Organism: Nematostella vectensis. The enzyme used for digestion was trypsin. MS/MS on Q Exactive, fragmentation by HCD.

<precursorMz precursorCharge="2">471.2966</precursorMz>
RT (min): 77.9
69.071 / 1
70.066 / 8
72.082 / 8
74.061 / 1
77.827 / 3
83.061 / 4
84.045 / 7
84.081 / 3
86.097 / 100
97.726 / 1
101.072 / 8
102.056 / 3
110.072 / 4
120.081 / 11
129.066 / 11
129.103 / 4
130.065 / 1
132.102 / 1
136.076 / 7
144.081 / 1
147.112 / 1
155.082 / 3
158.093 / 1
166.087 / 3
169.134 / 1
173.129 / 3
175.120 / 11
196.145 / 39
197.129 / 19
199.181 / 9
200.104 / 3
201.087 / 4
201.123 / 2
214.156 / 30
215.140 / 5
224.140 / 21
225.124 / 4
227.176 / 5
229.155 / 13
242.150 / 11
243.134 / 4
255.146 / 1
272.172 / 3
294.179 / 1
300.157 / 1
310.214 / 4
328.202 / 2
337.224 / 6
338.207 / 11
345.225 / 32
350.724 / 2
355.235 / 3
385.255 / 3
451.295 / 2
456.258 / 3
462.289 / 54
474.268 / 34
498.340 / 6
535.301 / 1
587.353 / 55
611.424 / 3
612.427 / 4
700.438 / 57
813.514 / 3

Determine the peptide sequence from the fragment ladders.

From precursor m/z 471.2966 and charge 2+, the neutral mass comes to 940.579 Da.

y series, read from the C-terminus, starting from water plus a proton (19.018):
y1 175.120: +156.102 = R
y3 345.225: +170.105 = possibly A + V, or G + L/I
y4 474.268: +129.043 = E
y5 587.353: +113.085 = L/I
y6 700.438: +113.085 = L/I
y7 813.514: +113.076 = L/I
From the final y ion to the full peptide (MH+): 128.07 = Q

Starting from a proton (1.007), the b series reads from the N-terminus:
b2 242.150: +241.143 = possibly L/I + Q
b3 355.235: +113.085 = L/I

What the steps support is QLLLE[gap 170.105]R; they leave the rest open. L stands for leucine or isoleucine, which have the same mass.

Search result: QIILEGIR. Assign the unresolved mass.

170.105: GI, 170.106 by calculation
Total: 940.571 Da calculated, 940.579 Da from the precursor.

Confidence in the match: very high
Peak identities: [(84.045, "E-18 immonium"), (86.097, "L/I immonium"), (101.072, "a1"), (102.056, "E immonium"), (158.093, "y1-17"), (175.120, "y1"), (199.181, "II-28 internal"), (214.156, "a2"), (215.140, "LE-28 internal"), (224.140, "b2-18"), (225.124, "b2-17"), (227.176, "II internal"), (242.150, "b2"), (243.134, "LE internal"), (294.179, "y5^2"), (300.157, "LEG internal"), (328.202, "y3-17"), (337.224, "b3-18"), (338.207, "b3-17"), (345.225, "y3"), (350.724, "y6^2"), (355.235, "b3"), (451.295, "b4-17"), (456.258, "y4-18"), (462.289, "parent-18^2"), (474.268, "y4"), (587.353, "y5"), (700.438, "y6"), (813.514, "y7")]